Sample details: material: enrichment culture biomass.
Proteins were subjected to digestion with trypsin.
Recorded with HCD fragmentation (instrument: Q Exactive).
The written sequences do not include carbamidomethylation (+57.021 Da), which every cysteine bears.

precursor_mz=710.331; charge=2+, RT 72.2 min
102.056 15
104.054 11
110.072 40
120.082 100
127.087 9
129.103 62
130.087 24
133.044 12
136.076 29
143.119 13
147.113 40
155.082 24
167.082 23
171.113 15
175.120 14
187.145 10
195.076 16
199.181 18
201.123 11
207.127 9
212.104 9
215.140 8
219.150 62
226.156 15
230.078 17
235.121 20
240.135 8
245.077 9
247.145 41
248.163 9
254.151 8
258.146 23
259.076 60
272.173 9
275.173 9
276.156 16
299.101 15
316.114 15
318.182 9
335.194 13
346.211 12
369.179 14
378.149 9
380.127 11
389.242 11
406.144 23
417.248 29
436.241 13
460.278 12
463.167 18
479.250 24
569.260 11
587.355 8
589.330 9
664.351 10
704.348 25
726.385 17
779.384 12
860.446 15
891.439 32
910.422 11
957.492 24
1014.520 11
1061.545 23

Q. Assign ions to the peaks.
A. 147.113 (y(1) +K), 276.156 (y(2) +E), 389.242 (y(3) +I), 460.278 (y(4) +A), 704.348 (y(6) +DE), 860.446 (y(8) +GV), 957.492 (y(9) +P), 479.250 (y(9)^2), 1014.520 (y(10) +G), 259.076 (b(2) +[-17.0265]-QM[+15.9949]), 406.144 (b(3) +F), 463.167 (b(4) +G), 129.103 (y(1)-18), 130.087 (y(1)-17), 258.146 (y(2)-18), 195.076 (b(2)-64), 378.149 (a(3)), 212.104 (internal GPG), 254.151 (internal PGV), 316.114 (internal DEA), 369.179 (internal PGVD), 569.260 (internal PGVDEA), 102.056 (E immonium), 104.054 (M immonium), 120.082 (F immonium)

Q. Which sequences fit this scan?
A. [-17.0265]-QM[+15.9949]FGPGVDEAIEK (confidence 99%)